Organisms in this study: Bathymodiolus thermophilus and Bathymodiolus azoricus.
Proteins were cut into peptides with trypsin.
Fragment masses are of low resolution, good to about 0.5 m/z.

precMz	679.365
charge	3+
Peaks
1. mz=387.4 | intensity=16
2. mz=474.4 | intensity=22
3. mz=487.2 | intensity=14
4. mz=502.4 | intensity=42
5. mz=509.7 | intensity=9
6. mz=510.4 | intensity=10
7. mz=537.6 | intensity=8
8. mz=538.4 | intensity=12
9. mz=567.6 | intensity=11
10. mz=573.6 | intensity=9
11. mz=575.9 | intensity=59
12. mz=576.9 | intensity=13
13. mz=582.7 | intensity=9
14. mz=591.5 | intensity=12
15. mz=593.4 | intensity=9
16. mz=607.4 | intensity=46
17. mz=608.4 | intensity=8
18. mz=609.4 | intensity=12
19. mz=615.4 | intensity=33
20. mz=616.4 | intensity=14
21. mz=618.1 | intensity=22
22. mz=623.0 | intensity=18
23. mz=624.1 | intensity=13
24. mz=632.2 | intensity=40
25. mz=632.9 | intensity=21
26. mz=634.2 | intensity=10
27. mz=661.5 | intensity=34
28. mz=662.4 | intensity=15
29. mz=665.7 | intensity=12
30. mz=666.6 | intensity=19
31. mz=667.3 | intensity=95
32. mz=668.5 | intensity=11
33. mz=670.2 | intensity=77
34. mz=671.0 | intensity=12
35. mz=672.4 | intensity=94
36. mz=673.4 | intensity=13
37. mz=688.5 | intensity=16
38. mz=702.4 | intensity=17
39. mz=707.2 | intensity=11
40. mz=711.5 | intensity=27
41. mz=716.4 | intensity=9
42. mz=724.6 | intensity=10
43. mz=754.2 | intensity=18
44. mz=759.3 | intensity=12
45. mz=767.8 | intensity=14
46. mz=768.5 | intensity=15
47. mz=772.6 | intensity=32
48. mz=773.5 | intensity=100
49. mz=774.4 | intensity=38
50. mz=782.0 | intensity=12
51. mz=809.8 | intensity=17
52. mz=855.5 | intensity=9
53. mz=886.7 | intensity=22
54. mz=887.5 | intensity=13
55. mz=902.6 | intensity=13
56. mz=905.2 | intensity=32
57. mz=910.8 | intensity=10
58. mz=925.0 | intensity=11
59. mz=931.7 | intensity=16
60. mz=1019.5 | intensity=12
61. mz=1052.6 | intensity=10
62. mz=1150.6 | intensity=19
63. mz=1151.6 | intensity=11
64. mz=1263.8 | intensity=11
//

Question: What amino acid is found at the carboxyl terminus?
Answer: Arginine [R].

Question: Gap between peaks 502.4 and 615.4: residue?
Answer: For a gap of 113.0, the match is leucine or isoleucine (L/I), with residue mass 113.1.

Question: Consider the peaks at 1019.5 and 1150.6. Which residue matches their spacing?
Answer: Subtraction gives 131.1, which matches the residue mass of methionine (M) (131.0).

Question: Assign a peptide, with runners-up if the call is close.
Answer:
1) VQVEHPVTEMITGIDIVR - 0.99

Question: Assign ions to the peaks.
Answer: 502.4 = y4; 615.4 = y5; 672.4 = y6; 773.5 = y7; 886.7 = y8; 855.5 = y15(2+); 905.2 = y16(2+); 593.4 = b5; 1019.5 = b9; 510.4 = b9(2+); 1150.6 = b10; 575.9 = b10(2+); 1263.8 = b11; 632.2 = b11(2+); 711.5 = b13(2+); 931.7 = b17(2+); 702.4 = b13-H2O(2+); 387.4 = y3 or y7(2+); 616.4 = y5 iso1; 673.4 = y6 iso1; 774.4 = y7 iso1; 887.5 = y8 iso1; 1151.6 = b10 iso1

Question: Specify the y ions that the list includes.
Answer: y4, y5, y6, y7, y8, y15 and y16.

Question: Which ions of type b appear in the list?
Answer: b5, b9, b10, b11, b13 and b17.

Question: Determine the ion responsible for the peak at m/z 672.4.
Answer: Ion y6 is the peak at m/z 672.4: the last 6 residues (GIDIVR), charge 1+.

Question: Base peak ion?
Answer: m/z 773.5 is assigned as y7, that is, the last 7 residues (TGIDIVR), charge 1+.